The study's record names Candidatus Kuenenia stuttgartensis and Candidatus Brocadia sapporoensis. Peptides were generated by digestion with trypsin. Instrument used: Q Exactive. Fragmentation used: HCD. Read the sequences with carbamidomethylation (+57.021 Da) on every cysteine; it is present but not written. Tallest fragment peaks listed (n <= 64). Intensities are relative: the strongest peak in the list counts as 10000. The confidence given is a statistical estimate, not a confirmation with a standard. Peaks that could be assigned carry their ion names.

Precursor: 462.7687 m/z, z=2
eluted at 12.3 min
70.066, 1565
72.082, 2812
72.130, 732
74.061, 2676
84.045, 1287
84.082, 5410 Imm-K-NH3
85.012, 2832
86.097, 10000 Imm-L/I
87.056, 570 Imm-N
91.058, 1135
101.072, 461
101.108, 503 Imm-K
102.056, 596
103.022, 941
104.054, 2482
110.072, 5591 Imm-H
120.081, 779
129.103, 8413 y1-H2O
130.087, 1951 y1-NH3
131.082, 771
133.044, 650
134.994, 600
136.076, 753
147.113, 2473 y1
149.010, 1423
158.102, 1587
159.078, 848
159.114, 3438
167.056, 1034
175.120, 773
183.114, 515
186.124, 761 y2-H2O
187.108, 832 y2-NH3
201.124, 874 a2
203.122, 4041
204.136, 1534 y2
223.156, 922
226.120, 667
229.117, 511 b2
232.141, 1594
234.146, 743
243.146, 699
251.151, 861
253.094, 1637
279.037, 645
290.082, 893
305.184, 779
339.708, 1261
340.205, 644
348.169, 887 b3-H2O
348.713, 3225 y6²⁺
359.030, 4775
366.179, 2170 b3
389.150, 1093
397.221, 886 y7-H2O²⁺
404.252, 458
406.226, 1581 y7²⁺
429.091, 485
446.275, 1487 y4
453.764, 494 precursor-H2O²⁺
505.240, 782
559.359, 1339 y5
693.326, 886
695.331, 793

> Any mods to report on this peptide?
Modifications to report: none.

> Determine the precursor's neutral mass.
From (m/z − 1.00728) × 2 we get 923.523 Da.

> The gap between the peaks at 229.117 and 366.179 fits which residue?
That is a gap of 137.062, so it matches histidine (H) (residue mass 137.059).

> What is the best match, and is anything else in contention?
{"IDHINKGK": 0.99}

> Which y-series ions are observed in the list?
y1, y2, y4, y5, y6 and y7.

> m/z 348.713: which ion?
The identity of the m/z 348.713 peak is y6²⁺: the last 6 residues (HINKGK), charge 2+.

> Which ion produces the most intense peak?
The peak at m/z 86.097 belongs to Imm-L/I, i.e. the immonium ion of leucine or isoleucine.